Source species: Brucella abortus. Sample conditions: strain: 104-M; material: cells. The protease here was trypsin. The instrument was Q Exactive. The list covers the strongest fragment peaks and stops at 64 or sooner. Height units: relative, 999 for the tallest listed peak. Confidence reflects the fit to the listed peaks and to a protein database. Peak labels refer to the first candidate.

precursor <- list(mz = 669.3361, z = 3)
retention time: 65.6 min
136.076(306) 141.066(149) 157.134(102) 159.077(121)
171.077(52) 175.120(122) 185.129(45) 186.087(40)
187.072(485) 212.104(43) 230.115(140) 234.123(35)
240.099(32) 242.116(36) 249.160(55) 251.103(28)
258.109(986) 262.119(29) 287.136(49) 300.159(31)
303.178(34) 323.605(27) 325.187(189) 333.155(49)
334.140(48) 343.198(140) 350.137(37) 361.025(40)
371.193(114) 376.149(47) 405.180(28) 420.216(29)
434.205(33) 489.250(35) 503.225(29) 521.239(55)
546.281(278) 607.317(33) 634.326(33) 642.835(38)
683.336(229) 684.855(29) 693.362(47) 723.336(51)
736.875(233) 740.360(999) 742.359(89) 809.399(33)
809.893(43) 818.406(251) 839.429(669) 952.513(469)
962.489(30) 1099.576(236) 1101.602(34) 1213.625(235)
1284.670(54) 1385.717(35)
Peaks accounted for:
immonium Y	136.076
internal-AL-CO	157.134
a2	159.077
y1	175.120
internal-AL	185.129
internal-AN	186.087
b2	187.072
a3	230.115
internal-NF-CO	234.123
b3-H2O	240.099
internal-YS	251.103
b3	258.109
internal-NF	262.119
internal-TAN	287.136
internal-DAL	300.159
y2	303.178
internal-ANF	333.155
a4	343.198
b4	371.193
y7 2+	420.216
internal-TANF	434.205
y4	546.281
y10 2+	607.317
y11-NH3 2+	634.326
y11 2+	642.835
y5	683.336
y12 2+	693.362
y6-NH3	723.336
y13 2+	736.875
y6	740.360
y14-H2O 2+	809.399
y14-NH3 2+	809.893
y14 2+	818.406
y7	839.429
y8	952.513
y9	1099.576
y10	1213.625
y11	1284.670
y12	1385.717
Interpretation: ADALYSTANFLVGHGWQR
Confidence: 99%
Monoisotopic mass: 2004.9806 Da
Error: +2.9 ppm
Explained intensity: 87%
Bonds covered: 15 of 17
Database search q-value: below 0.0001
Protein: Lytic murein transglycosylase, hypothetical (BruAb1_1807, Q57B61)
Residues: 221-238
Organism: Brucella abortus
Neutral mass: 2004.986 Da